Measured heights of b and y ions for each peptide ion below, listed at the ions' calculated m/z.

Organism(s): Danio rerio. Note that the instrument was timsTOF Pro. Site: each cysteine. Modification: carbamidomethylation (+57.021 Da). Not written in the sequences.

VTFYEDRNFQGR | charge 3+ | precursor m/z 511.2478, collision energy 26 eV
232.140 : 14.0% = y2+
348.192 : 31.2% = b3+
360.199 : 7.0% = y3+
389.209 : 100.0% = y6++
446.723 : 40.1% = y7++
507.267 : 14.6% = y4+
511.244 : 35.0% = y8++
511.255 : 40.1% = b4+
513.238 : 42.7% = b8++
592.776 : 14.0% = y9++
621.310 : 8.3% = y5+
666.310 : 56.7% = y10++
679.312 : 28.0% = b11++
716.834 : 96.2% = y11++
1025.469 : 5.7% = b8+

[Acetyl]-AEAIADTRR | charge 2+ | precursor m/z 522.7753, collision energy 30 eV
243.098 : 68.8% = b2+
314.135 : 68.8% = b3+
331.220 : 72.1% = y2+
432.268 : 65.6% = y3+
547.295 : 22.9% = y4+
618.332 : 100.0% = y5+
731.416 : 70.5% = y6+
802.453 : 41.0% = y7+
870.432 : 42.6% = b8+
931.496 : 39.4% = y8+

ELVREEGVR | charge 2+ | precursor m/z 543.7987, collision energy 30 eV
331.209 : 61.3% = y3+
460.251 : 56.4% = y4+
498.303 : 21.0% = b4+
589.294 : 35.5% = y5+
627.346 : 41.9% = b5+
745.395 : 100.0% = y6+
756.389 : 46.8% = b6+
813.410 : 30.6% = b7+
844.464 : 17.7% = y7+
912.479 : 69.3% = b8+

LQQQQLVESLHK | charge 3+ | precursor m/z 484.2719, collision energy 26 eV
242.150 : 30.1% = b2+
284.172 : 36.2% = y2+
356.703 : 33.1% = y6++
370.208 : 30.1% = b3+
397.256 : 35.6% = y3+
477.274 : 25.8% = y8++
484.288 : 56.4% = y4+
498.267 : 38.6% = b4+
541.304 : 23.3% = y9++
605.333 : 46.6% = y10++
613.330 : 100.0% = y5+
626.326 : 31.3% = b5+
712.399 : 65.6% = y6+
739.410 : 20.3% = b6+
825.483 : 29.4% = y7+
838.478 : 11.7% = b7+
953.541 : 31.9% = y8+

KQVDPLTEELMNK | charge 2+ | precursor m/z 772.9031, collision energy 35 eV
257.161 : 9.9% = b2+
261.156 : 35.0% = y2+
356.229 : 50.7% = b3+
392.196 : 24.1% = y3+
471.256 : 100.0% = b4+
505.280 : 26.6% = y4+
568.309 : 13.3% = b5+
634.323 : 12.3% = y5+
681.393 : 46.8% = b6+
763.365 : 18.7% = y6+
782.441 : 18.7% = b7+
864.413 : 21.2% = y7+
911.483 : 10.3% = b8+
977.497 : 14.3% = y8+
1040.526 : 10.8% = b9+
1074.550 : 21.2% = y9+
1153.610 : 11.3% = b10+
1189.577 : 12.3% = y10+
1284.650 : 5.4% = b11+
1288.645 : 9.9% = y11+
1416.704 : 5.9% = y12+

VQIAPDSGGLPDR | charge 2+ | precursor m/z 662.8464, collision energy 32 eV
228.134 : 89.2% = b2+
341.218 : 100.0% = b3+
387.199 : 31.7% = y3+
412.255 : 48.3% = b4+
500.283 : 25.8% = y4+
557.304 : 31.7% = y5+
614.326 : 17.5% = y6+
624.335 : 7.5% = b6+
701.358 : 35.8% = y7+
711.367 : 7.5% = b7+
816.385 : 30.0% = y8+
913.437 : 17.5% = y9+
984.474 : 17.5% = y10+
1097.559 : 35.0% = y11+

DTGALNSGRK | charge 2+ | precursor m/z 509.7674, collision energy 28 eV
274.103 : 53.2% = b3+
345.140 : 32.0% = b4+
360.235 : 28.8% = y3+
447.267 : 24.3% = y4+
458.225 : 32.0% = b5+
561.310 : 93.3% = y5+
572.267 : 4.1% = b6+
674.394 : 100.0% = y6+
745.432 : 29.7% = y7+
802.453 : 62.2% = y8+
872.422 : 9.5% = b9+
903.501 : 15.8% = y9+

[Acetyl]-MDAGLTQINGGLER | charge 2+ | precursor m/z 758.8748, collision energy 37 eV
289.085 : 11.0% = b2+
304.162 : 27.9% = y2+
360.122 : 39.0% = b3+
417.144 : 83.1% = b4+
417.246 : 14.7% = y3+
474.267 : 39.0% = y4+
530.228 : 44.8% = b5+
531.289 : 47.8% = y5+
631.276 : 57.4% = b6+
645.331 : 100.0% = y6+
758.416 : 61.0% = y7+
886.474 : 51.5% = y8+
987.522 : 67.6% = y9+
1100.606 : 28.7% = y10+
1157.627 : 37.5% = y11+
1228.664 : 33.8% = y12+

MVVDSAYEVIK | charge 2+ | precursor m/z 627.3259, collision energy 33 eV
231.116 : 45.9% = b2+
260.197 : 57.4% = y2+
330.185 : 49.2% = b3+
359.265 : 18.0% = y3+
445.212 : 31.2% = b4+
488.308 : 26.2% = y4+
532.244 : 18.0% = b5+
651.371 : 100.0% = y5+
722.408 : 23.8% = y6+
809.440 : 17.2% = y7+
924.467 : 28.7% = y8+
1023.536 : 16.4% = y9+
1122.604 : 18.0% = y10+

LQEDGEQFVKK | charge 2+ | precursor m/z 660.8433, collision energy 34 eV
242.150 : 65.5% = b2+
275.208 : 64.4% = y2+
371.193 : 100.0% = b3+
374.276 : 51.7% = y3+
486.219 : 39.1% = b4+
521.345 : 25.3% = y4+
543.241 : 39.1% = b5+
649.403 : 25.3% = y5+
672.284 : 11.5% = b6+
778.446 : 10.3% = y6+
800.342 : 23.0% = b7+
835.467 : 23.0% = y7+
947.411 : 16.1% = b8+
950.494 : 43.7% = y8+
1079.537 : 21.8% = y9+

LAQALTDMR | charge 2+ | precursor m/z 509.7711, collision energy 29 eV
306.159 : 100.0% = y2+
313.187 : 30.3% = b3+
421.186 : 48.3% = y3+
522.234 : 22.5% = y4+
635.318 : 12.4% = y5+
706.355 : 38.2% = y6+
834.414 : 48.3% = y7+
905.451 : 27.0% = y8+